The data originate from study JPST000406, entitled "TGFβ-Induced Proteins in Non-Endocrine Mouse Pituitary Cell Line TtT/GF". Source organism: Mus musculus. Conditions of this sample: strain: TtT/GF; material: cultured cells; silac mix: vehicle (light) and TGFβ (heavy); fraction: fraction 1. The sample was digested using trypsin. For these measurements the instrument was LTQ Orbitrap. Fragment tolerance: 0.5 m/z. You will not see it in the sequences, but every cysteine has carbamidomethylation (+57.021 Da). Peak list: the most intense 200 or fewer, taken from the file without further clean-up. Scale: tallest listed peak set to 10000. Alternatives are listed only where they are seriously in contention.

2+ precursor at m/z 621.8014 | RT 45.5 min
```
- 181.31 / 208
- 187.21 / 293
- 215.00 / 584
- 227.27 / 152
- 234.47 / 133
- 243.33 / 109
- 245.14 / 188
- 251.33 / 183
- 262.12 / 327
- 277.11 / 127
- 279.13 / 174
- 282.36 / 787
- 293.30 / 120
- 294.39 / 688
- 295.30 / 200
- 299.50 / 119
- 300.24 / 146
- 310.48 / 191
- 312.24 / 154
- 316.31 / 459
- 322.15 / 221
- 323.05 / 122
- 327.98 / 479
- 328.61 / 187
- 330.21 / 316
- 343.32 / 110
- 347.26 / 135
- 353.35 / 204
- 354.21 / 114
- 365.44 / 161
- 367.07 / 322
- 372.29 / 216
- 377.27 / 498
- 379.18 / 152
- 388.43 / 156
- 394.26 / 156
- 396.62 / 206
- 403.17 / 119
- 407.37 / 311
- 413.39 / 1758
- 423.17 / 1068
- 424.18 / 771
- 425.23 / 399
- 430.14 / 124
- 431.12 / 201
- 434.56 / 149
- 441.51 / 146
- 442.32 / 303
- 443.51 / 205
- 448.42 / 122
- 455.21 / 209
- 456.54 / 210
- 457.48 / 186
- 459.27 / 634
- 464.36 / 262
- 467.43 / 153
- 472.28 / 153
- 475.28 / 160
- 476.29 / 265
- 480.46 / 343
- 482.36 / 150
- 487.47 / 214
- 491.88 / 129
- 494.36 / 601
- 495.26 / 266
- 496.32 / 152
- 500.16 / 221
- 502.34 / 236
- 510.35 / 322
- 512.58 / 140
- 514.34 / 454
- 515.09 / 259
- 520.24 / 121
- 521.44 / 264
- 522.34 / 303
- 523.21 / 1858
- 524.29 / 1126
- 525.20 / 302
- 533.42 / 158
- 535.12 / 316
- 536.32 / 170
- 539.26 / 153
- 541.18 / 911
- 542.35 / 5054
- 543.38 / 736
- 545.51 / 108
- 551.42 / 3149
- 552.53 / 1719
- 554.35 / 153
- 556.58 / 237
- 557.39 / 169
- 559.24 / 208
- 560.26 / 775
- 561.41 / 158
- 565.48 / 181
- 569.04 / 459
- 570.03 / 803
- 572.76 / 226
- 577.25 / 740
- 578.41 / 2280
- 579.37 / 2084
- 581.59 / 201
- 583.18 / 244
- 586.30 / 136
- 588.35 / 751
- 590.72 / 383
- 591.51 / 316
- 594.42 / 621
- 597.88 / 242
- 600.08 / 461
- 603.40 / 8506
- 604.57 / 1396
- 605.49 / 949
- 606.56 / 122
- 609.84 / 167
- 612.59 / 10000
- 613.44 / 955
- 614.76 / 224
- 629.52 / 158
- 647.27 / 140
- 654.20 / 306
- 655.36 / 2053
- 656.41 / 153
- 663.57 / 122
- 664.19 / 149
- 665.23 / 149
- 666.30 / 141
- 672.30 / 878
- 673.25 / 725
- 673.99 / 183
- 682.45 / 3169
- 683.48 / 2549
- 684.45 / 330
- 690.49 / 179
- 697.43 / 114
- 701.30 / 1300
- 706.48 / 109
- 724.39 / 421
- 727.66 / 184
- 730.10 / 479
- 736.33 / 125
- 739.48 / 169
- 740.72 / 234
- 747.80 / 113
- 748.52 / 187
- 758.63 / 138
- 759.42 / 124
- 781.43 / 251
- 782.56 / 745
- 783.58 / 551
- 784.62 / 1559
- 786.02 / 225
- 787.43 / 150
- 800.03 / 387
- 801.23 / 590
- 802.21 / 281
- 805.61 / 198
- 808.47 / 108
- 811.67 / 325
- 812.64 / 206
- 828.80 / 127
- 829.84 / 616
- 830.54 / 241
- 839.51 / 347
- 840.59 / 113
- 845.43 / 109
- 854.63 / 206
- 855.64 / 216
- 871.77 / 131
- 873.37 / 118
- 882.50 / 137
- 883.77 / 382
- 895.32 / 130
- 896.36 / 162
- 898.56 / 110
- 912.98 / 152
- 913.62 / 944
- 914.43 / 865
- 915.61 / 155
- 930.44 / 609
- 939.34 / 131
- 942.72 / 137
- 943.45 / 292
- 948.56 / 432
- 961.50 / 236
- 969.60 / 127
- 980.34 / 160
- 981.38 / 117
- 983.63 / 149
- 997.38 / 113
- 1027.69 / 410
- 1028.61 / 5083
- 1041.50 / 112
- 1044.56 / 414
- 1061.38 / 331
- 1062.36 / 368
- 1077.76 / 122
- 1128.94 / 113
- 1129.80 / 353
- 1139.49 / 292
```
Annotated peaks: 181.31 y1, 187.21 a2, 282.36 y2, 330.21 b3, 413.39 y3, 459.27 b4, 542.35 y4, 543.38 y4 M+1, 588.35 b5, 612.59 precursor-H2O²⁺, 655.36 y5, 656.41 y5 M+1, 701.30 b6, 784.62 y6, 830.54 b7, 913.62 y7, 943.45 b8-H2O, 961.50 b8, 1028.61 y8, 1044.56 b9-H2O
Rank 1: LTDEEIEMTR[Label:13C(6)], 99%
Modifications: a heavy SILAC label on R10
Cleavages seen: 8 of 9
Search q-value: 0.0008
Protein match: Mitochondrial-processing peptidase subunit alpha (Pmpca, Q9DC61)
Observed mass: 1241.588 Da